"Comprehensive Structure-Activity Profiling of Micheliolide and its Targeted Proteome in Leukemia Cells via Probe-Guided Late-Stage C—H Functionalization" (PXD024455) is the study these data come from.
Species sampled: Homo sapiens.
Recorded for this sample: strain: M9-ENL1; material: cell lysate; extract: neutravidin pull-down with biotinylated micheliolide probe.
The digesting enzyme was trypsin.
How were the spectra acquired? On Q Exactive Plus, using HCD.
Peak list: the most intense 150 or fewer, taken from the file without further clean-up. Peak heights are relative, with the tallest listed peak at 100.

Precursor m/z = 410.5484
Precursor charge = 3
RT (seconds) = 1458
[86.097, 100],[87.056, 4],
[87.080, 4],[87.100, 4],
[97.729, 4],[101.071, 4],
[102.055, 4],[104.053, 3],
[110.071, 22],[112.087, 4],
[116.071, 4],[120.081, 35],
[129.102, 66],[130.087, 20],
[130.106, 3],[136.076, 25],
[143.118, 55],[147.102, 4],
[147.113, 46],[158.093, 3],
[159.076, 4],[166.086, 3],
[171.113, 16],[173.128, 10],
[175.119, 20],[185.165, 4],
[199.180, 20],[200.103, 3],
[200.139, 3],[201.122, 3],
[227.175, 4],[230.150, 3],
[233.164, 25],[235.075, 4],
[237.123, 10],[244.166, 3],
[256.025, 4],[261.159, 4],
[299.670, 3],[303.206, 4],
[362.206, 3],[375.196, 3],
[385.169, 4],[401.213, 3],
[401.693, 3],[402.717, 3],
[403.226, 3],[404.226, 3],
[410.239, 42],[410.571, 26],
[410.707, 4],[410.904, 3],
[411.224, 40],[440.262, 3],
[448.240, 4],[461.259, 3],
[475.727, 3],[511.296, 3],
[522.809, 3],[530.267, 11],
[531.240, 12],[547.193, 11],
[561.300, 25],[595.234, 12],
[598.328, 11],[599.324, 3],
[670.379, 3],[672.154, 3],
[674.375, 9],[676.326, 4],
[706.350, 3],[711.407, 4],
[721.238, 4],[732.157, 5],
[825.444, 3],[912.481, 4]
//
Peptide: AVM[+15.9949]SNLSAHGVK
Posterior probability: 99%
Modifications: oxidation on M3 | Elemental formula: C51H88N16O17S | Precursor error: -0.0 ppm | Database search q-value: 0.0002 | Organism: Homo sapiens | Precursor neutral mass: 1228.623 Da | Stretches of unproven order: A1-V2, G10-V11
Explained peaks: 86.097: imm. L/I, 87.056: imm. N, 87.100: imm. L/I iso1, 104.053: imm. M, 110.071: imm. H, 129.102: y1-H2O+, 130.087: y1-NH3+, 130.106: y1-H2O+ iso1, 143.118: a2+, 147.113: y1+, 159.076: internal-SA, 171.113: b2+, 173.128: internal-LS-CO, 201.122: internal-LS, 235.075: internal-M[+15.9949]S, 299.670: y6++, 303.206: y3+, 404.226: y8-H2O++, 440.262: y4+, 448.240: y9-NH3++, 511.296: y5+, 530.267: y10++, 598.328: y6+, 711.407: y7+, 825.444: y8+, 912.481: y9+